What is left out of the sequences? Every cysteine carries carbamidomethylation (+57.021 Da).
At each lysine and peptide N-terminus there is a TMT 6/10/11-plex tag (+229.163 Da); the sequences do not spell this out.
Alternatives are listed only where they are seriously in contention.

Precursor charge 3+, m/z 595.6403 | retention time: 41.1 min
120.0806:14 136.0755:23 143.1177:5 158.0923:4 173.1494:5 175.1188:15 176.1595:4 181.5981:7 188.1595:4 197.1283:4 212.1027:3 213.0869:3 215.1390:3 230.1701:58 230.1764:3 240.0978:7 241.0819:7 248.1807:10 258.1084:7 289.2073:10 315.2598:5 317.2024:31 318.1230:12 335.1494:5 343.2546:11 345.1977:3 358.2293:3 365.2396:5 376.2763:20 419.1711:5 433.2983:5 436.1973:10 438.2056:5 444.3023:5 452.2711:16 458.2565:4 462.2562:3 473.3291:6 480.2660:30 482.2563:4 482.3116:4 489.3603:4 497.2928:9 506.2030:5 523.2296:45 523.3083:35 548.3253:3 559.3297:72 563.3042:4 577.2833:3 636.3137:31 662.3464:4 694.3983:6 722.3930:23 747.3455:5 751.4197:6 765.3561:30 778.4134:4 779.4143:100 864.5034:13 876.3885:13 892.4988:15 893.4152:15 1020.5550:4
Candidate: LTDYGLQEISTCR - secure
Modified residues: only the fixed ones | Elemental formula: C73[13C]4H126N19[15N]O26S | Calculated mass: 1783.8977 Da | Precursor error: +0.7 ppm | Intensity explained: 66% | Cleavages seen: 12 of 12 | From protein: STAM-binding protein (Stambp, Q8R424) | Protein positions: 379-391 | Protein's organism: Rattus norvegicus
Fragment ions:
* 136.0755 = immonium Y
* 158.0923 = y(1)-17
* 175.1188 = y(1)
* 230.1701 = tag ion
* 240.0978 = int(QE-18)
* 258.1084 = int(QE)
* 315.2598 = a(1)
* 318.1230 = y(2)-17
* 335.1494 = y(2)
* 343.2546 = b(1)
* 419.1711 = y(3)-17
* 436.1973 = y(3)
* 438.2056 = y(7)-18(2+)
* 444.3023 = b(2)
* 506.2030 = y(4)-17
* 523.2296 = y(4)
* 559.3297 = b(3)
* 636.3137 = y(5)
* 694.3983 = a(4)
* 722.3930 = b(4)
* 747.3455 = y(6)-18
* 751.4197 = a(5)
* 765.3561 = y(6)
* 779.4143 = b(5)
* 864.5034 = a(6)
* 876.3885 = y(7)-17
* 892.4988 = b(6)
* 893.4152 = y(7)
* 1020.5550 = b(7)

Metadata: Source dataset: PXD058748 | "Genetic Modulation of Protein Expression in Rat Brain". Material from Rattus norvegicus was analysed. Recorded for this sample: material: whole brain. The peptides result from digestion with trypsin. Instrument: Orbitrap Fusion (fragmentation by HCD).